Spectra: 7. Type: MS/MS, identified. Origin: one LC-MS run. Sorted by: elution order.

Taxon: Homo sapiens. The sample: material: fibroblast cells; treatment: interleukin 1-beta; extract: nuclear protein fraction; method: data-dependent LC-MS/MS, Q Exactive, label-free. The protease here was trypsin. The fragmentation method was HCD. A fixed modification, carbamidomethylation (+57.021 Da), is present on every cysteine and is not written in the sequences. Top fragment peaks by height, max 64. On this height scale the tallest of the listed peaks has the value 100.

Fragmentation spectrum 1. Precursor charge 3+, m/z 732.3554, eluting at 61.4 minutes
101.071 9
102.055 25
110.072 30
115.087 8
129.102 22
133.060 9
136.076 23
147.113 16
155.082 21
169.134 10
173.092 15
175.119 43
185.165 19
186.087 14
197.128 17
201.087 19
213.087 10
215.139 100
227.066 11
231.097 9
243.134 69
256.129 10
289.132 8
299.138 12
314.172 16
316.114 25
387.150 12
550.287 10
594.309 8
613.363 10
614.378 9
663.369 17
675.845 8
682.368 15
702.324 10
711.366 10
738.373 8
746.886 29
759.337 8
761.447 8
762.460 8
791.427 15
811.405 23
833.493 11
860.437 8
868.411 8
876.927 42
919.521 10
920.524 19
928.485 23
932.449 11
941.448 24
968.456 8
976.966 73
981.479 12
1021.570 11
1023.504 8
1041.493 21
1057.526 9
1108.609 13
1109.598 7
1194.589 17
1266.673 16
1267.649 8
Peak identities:
175.119: y1+
550.287: y4+
663.369: y5+
791.427: y6+
928.485: y7+
1057.526: y8+
1194.589: y9+
675.845: y10++
711.366: y11++
746.886: y12++
811.405: y13++
876.927: y14++
941.448: y15++
976.966: y16++
1041.493: y17++
243.134: b2+
314.172: b3+
289.132: y2-NH3+
738.373: y12-NH3++
868.411: y14-NH3++
932.449: y15-H2O++
968.456: y16-NH3++
215.139: a2+
173.092: int(EA-CO)
201.087: int(EA)
101.071: imm. Q
102.055: imm. E
110.072: imm. H
Possible sequences:
* LEAEMEAARHEHQLMLMR (prob. 0.99)
Formula: C91H151N29O28S3 | Backbone bonds with an ion: 15 of 17 | Protein: Paraspeckle component 1 (PSPC1, Q8WXF1)

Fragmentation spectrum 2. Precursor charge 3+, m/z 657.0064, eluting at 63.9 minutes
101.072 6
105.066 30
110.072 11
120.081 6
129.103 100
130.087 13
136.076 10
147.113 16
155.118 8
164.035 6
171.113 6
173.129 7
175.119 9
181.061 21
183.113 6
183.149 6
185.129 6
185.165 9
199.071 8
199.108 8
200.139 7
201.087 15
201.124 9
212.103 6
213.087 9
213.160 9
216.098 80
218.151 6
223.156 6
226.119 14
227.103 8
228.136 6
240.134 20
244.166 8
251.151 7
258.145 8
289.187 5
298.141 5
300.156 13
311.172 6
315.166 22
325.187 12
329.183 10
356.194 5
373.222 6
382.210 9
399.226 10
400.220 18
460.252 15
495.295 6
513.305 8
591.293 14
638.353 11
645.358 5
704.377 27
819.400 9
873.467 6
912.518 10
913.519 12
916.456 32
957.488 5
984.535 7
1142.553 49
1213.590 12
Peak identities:
175.119: y1+
373.222: y3+
460.252: y4+
591.293: y5+
704.377: y6+
819.400: y7+
916.456: y8+
1142.553: y10+
1213.590: y11+
216.098: b2+
315.166: b3+
356.194: y3-NH3+
199.071: b2-NH3+
298.141: b3-NH3+
311.172: int(AEK-H2O)
329.183: int(AEK)
400.220: int(AEKA)
101.072: imm. Q
Possible sequences:
* SQVIAEKAPEPDLMSPTR (prob. 0.99)
Formula: C84H141N23O29S | Backbone bonds with an ion: 11 of 17 | Protein: Dedicator of cytokinesis protein 5 (DOCK5, Q9H7D0)

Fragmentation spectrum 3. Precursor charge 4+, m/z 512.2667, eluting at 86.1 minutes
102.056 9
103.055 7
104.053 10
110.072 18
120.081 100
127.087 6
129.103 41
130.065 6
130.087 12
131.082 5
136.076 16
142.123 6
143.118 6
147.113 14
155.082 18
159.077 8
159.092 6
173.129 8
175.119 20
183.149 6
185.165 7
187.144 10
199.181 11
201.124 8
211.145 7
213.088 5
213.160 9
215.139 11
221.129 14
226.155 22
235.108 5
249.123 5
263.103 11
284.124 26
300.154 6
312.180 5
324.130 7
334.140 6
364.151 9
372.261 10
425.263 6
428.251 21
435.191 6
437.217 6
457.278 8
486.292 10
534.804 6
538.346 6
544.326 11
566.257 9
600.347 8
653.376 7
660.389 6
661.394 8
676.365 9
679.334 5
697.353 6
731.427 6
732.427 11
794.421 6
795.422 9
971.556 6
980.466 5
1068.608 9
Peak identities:
147.113: y1+
372.261: y3+
971.556: y8+
1068.608: y9+
534.804: y9++
676.365: y12++
215.139: b2+
129.103: y1-H2O+
130.087: y1-NH3+
187.144: a2+
284.124: int(PGE)
334.140: int(FDA)
364.151: int(TFD)
435.191: int(TFDA)
697.353: int(PDKELN)
102.056: imm. E
120.081: imm. F
Possible sequences:
* ITFDAFPGEPDKELNPKK (prob. 0.90)
Formula: C94H144N22O29 | Backbone bonds with an ion: 6 of 17 | Protein: Aminoacyl tRNA synthase complex-interacting multifunctional protein 1 (AIMP1, Q12904)

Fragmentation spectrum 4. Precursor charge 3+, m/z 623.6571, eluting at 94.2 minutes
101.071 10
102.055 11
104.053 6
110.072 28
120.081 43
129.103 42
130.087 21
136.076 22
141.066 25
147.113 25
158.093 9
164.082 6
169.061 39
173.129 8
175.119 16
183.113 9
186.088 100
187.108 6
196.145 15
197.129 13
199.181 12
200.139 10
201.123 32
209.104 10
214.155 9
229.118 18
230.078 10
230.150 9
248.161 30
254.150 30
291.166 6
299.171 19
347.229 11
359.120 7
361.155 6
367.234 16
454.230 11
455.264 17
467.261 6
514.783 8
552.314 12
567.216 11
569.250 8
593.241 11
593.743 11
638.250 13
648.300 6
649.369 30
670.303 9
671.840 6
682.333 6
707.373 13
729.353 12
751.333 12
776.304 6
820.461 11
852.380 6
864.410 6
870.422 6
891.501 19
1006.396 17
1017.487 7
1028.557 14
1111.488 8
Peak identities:
147.113: y1+
248.161: y2+
347.229: y3+
707.373: y6+
820.461: y7+
891.501: y8+
1028.557: y9+
514.783: y9++
671.840: y12++
729.353: y13++
186.088: b2+
299.171: b3+
129.103: y1-H2O+
130.087: y1-NH3+
230.150: y2-H2O+
169.061: b2-NH3+
158.093: a2+
359.120: int(N[Deamidated]NE)
361.155: int(TMQ)
101.071: imm. Q
102.055: imm. E
104.053: imm. M
110.072: imm. H
Possible sequences:
* ANLLN[Deamidated]NEAHAITMQVTK (prob. 0.85)
* ANLLNN[Deamidated]EAHAITMQVTK (prob. 0.15)
Formula: C79H133N23O27S | Backbone bonds with an ion: 11 of 16 | Protein: ATP-dependent DNA helicase Q1 (RECQL, P46063)

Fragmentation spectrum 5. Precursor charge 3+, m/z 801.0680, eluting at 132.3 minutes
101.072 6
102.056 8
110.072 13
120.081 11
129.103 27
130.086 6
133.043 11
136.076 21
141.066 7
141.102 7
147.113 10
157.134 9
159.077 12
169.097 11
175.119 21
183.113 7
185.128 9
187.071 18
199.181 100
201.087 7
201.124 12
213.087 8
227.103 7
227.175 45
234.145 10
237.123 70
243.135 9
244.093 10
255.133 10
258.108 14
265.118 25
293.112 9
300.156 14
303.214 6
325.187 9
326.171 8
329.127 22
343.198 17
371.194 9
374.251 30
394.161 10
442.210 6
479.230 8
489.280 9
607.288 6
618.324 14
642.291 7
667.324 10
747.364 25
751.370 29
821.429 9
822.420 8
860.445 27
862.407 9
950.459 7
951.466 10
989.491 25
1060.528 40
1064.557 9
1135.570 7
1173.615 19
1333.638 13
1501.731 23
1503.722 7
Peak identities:
175.119: y1+
374.251: y3+
489.280: y4+
618.324: y5+
747.364: y6+
860.445: y7+
989.491: y8+
1060.528: y9+
1173.615: y10+
1333.638: y11+
667.324: y11++
1501.731: y13+
751.370: y13++
227.175: b2+
950.459: y17-H2O++
199.181: a2+
141.102: int(PA-CO)
157.134: int(IA-CO)
159.077: int(AN[Deamidated]-CO)
169.097: int(PA)
183.113: int(LS-H2O)
185.128: int(IA)
187.071: int(AN[Deamidated])
201.087: int(AE)
201.124: int(LS)
227.103: int(EP)
243.135: int(EI)
258.108: int(AN[Deamidated]A)
300.156: int(IAN[Deamidated])
329.127: int(PAC)
371.194: int(IAN[Deamidated]A)
442.210: int(PACL)
642.291: int(PACLAE)
102.056: imm. E
133.043: imm. C(cam)
Possible sequences:
* IIAN[Deamidated]ALSSEPACLAEIEEDKAR (prob. 0.98)
Formula: C101H169N27O38S | Backbone bonds with an ion: 12 of 21 | Protein: DNA-dependent protein kinase catalytic subunit (PRKDC, P78527)

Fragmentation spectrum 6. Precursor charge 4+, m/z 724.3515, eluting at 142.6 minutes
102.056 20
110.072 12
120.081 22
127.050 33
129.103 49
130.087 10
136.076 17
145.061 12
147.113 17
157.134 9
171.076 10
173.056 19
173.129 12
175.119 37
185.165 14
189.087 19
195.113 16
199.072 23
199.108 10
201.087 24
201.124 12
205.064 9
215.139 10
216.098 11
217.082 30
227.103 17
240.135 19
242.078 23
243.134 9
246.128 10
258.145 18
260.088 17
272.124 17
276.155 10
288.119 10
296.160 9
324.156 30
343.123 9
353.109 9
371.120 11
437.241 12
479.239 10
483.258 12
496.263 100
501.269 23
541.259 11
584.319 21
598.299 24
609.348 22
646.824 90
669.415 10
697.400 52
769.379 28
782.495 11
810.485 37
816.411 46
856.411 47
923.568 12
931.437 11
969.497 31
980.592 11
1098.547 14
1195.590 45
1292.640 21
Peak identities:
175.119: y1+
496.263: y4+
609.348: y5+
769.379: y6+
856.411: y7+
969.497: y8+
1098.547: y9+
1195.590: y10+
598.299: y10++
1292.640: y11+
646.824: y11++
173.056: b2+
260.088: b3+
479.239: y4-NH3+
541.259: y9-NH3++
242.078: b3-H2O+
371.120: b4-H2O+
145.061: a2+
173.129: int(LS-CO)
189.087: int(SE-CO)
195.113: int(PP)
199.072: int(SE-H2O)
199.108: int(PE-CO)
201.087: int(EA)
201.124: int(LS)
215.139: int(EI-CO)
217.082: int(SE)
227.103: int(PE)
240.135: int(GSL-H2O)
243.134: int(EI)
258.145: int(GSL)
272.124: int(AEA)
288.119: int(SEA)
324.156: int(PPE)
437.241: int(LPPE)
102.056: imm. E
110.072: imm. H
Possible sequences:
* GDSEAEALSEIKDGSLPPELSCIPSHR (prob. 0.90)
Formula: C121H196N34O46S | Backbone bonds with an ion: 11 of 26 | Protein: FK506-binding protein 15 (FKBP15, Q5T1M5)

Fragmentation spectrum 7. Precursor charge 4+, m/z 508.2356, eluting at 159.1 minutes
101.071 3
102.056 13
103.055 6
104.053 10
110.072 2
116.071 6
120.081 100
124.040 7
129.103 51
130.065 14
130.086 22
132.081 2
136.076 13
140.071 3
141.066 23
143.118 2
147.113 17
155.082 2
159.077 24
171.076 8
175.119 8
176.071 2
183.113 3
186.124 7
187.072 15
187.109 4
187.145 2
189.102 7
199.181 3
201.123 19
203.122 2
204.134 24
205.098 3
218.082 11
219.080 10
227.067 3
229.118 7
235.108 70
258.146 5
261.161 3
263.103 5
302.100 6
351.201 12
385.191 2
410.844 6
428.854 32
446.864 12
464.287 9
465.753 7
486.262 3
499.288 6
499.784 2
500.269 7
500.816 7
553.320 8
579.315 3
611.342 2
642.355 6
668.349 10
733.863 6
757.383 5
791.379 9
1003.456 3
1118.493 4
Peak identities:
147.113: y1+
204.134: y2+
351.201: y3+
464.287: y4+
579.315: y5+
553.320: y9++
668.349: y11++
733.863: y12++
791.379: y13++
263.103: b2+
129.103: y1-H2O+
130.086: y1-NH3+
186.124: y2-H2O+
187.109: y2-NH3+
235.108: a2+
159.077: int(GE-CO)
187.072: int(GE)
201.123: int(DL-CO)
205.098: int(FG)
229.118: int(DL)
261.161: int(LF)
302.100: int(GED)
102.056: imm. E
104.053: imm. M
120.081: imm. F
Possible sequences:
* N[Deamidated]FGEDMDDERLKDLFGK (prob. 0.99)
Formula: C87H132N22O32S | Backbone bonds with an ion: 10 of 16